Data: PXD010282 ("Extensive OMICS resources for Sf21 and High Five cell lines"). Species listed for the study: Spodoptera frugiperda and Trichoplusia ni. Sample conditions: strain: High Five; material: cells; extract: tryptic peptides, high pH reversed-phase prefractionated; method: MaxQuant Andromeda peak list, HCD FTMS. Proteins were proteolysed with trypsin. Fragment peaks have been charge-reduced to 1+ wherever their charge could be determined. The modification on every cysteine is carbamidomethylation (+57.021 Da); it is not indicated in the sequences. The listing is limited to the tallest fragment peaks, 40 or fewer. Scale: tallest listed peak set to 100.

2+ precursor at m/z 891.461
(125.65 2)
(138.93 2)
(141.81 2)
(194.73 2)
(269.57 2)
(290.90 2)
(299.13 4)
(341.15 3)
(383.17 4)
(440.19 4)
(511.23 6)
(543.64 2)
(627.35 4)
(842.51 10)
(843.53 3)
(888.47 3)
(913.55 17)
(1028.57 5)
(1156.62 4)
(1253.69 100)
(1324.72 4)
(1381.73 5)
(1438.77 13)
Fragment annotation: y8 842.51, y9 913.55, y10 1028.57, y12 1156.62, y13 1253.69, y13++ 627.35, y14 1324.72, y15 1381.73, y16 1438.77, b6-H2O 383.17, b7-H2O 440.19, b8-H2O 511.23, internal PGAD 341.15
Best hit: GAGSAGGAPGADAPLSASLVR
Reliability: strong, 90%
Modified residues: none
Share of listed intensity explained: 88%
Bond coverage: 8 of 20
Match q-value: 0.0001
Source protein: Uncharacterized protein LOC113498336 (LOC113498336, A0A7E5W0R6)
Residues whose order the peaks leave open: G1-A5, G10-A11, P14-R21